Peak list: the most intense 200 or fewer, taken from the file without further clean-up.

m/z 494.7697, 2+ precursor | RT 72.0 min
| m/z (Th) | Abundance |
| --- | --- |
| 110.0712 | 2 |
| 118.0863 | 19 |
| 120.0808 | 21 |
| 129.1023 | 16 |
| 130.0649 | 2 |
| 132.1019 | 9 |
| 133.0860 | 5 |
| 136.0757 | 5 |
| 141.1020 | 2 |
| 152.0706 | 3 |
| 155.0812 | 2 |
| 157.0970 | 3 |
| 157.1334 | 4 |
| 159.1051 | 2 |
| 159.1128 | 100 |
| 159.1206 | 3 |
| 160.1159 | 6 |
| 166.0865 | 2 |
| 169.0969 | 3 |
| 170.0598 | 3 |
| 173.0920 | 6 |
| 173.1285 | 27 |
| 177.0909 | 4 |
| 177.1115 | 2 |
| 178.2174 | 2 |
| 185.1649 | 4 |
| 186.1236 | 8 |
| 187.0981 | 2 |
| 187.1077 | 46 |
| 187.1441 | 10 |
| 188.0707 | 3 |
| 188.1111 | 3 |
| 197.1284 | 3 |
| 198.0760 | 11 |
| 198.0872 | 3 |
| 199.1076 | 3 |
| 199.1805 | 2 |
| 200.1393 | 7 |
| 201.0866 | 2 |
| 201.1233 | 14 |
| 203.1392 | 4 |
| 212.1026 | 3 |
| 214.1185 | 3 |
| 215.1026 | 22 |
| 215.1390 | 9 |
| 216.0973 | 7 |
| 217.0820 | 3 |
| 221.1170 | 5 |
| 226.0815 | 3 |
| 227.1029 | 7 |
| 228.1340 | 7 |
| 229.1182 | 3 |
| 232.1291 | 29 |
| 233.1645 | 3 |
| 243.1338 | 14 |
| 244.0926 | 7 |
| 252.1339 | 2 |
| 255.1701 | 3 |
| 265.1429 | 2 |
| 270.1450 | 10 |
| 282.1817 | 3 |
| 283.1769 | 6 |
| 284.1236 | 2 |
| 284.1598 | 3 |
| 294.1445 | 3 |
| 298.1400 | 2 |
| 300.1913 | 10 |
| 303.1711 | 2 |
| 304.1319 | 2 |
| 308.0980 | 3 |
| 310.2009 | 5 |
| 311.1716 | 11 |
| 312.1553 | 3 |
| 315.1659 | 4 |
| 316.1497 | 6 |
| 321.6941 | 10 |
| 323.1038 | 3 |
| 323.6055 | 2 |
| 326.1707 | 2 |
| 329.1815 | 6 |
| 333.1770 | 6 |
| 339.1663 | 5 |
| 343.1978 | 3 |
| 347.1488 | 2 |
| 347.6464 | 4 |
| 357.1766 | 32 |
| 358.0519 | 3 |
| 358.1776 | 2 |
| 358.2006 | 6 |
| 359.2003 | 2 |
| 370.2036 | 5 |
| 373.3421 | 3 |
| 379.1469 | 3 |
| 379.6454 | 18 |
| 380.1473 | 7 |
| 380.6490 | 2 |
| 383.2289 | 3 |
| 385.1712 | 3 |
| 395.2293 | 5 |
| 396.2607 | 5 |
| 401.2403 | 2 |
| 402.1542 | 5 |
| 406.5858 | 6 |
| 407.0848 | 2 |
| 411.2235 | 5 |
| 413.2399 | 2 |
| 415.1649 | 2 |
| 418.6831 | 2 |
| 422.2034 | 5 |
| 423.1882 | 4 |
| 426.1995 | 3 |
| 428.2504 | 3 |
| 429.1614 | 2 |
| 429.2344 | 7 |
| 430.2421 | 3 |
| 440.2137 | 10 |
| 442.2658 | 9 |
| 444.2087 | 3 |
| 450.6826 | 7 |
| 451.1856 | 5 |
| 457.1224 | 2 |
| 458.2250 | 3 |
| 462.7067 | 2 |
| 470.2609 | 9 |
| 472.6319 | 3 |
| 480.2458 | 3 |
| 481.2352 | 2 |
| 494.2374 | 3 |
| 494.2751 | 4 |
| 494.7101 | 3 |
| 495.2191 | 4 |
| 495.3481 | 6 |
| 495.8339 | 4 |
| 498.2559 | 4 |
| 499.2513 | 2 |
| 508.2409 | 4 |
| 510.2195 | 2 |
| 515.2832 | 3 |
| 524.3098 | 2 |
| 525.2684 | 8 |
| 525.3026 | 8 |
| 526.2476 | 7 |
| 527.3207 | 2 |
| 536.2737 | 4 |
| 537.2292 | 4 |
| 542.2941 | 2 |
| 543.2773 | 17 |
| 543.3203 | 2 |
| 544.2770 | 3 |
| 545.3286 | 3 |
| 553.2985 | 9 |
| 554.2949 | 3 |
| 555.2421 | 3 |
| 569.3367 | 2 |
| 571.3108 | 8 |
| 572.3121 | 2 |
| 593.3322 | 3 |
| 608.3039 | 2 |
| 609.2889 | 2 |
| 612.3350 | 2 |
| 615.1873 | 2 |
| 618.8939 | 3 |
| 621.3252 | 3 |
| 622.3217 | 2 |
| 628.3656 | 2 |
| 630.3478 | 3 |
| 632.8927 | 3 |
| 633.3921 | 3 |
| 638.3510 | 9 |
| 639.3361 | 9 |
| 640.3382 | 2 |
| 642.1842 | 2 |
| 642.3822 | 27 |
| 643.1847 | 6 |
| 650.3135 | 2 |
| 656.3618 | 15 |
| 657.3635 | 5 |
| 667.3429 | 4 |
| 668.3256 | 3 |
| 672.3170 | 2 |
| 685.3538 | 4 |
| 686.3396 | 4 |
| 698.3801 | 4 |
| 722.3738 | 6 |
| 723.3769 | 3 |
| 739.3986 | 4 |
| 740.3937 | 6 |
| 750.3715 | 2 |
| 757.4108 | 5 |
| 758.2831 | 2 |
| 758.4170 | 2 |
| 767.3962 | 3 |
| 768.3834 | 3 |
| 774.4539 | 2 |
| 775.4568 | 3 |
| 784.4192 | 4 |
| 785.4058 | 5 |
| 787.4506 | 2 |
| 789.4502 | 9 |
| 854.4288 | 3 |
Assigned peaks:
118.0863 → y1 +V
232.1291 → y2 +N
333.1770 → y3 +T
187.1077 → b2 +SV
300.1913 → b3 +L
429.2344 → b4 +E
543.2773 → b5 +N
656.3618 → b6 +L
757.4108 → b7 +T
214.1185 → y2-H2O
215.1026 → y2-NH3
315.1659 → y3-H2O
316.1497 → y3-NH3
428.2504 → y4-H2O
542.2941 → y5-H2O
672.3170 → y6-NH3
784.4192 → y7-H2O
785.4058 → y7-NH3
169.0969 → b2-H2O
282.1817 → b3-H2O
411.2235 → b4-H2O
525.2684 → b5-H2O
526.2476 → b5-NH3
638.3510 → b6-H2O
639.3361 → b6-NH3
739.3986 → b7-H2O
854.4288 → b8-NH3
159.1128 → a2
401.2403 → a4
515.2832 → a5
628.3656 → a6
311.1716 → internal NLT-H2O
329.1815 → internal NLT
339.1663 → internal LEN-H2O
357.1766 → internal LEN
458.2250 → internal ENLT
470.2609 → internal LENL
160.1159 → a2 13C
188.1111 → b2 13C
358.1776 → internal LEN 13C
430.2421 → b4 13C
544.2770 → b5 13C
640.3382 → b6-NH3 13C
657.3635 → b6 13C
758.4170 → b7 13C
Best candidate: SVLENLTNV - very strong, 99%
PTMs: none; Elemental formula: C42H73N11O16; Calculated mass: 987.5237 Da; Backbone bonds with an ion: 7 of 8; Organism: Homo sapiens; Measured neutral mass: 987.525 Da; Order not shown by the fragments: S1-V2

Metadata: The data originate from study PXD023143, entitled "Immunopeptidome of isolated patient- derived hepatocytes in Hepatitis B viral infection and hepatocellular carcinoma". Taxonomy: Homo sapiens. Recorded for this sample: extract: HLA-I bound peptides (immunoprecipitation). Digestion: none; peptides measured without protease treatment. Instrument: Orbitrap Fusion Lumos (fragmentation by HCD).